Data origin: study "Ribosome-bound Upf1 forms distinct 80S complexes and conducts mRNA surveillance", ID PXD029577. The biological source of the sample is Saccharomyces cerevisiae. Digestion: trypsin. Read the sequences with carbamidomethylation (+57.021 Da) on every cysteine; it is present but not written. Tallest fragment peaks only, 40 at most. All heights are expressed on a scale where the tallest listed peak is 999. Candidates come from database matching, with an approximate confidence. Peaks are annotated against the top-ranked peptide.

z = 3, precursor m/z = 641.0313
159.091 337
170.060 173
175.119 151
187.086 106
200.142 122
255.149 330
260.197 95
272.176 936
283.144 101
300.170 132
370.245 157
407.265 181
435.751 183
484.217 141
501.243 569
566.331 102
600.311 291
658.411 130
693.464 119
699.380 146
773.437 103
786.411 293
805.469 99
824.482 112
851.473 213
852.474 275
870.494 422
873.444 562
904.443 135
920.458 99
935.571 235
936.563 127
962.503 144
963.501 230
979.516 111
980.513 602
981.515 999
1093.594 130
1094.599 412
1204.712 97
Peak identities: 501.243 -> y4, 873.444 -> y8, 786.411 -> y7, 600.311 -> y5, 935.571 -> b8, 370.245 -> b3, 175.119 -> y1, 699.380 -> y6, 484.217 -> y4-17, 693.464 -> b6, 566.331 -> PLLQN internal, 1204.712 -> b11-18
Ranked matches:
1) KLQPLLQNLSSVVPNDR 99%
Formula: C84H145N25O26
Calculated monoisotopic mass: 1920.0793 Da
Precursor error: -3.7 ppm
Intensity explained: 29%
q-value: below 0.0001
Protein match: Synchronized import protein 1 (SYO1, Q07395)
Organism: Saccharomyces cerevisiae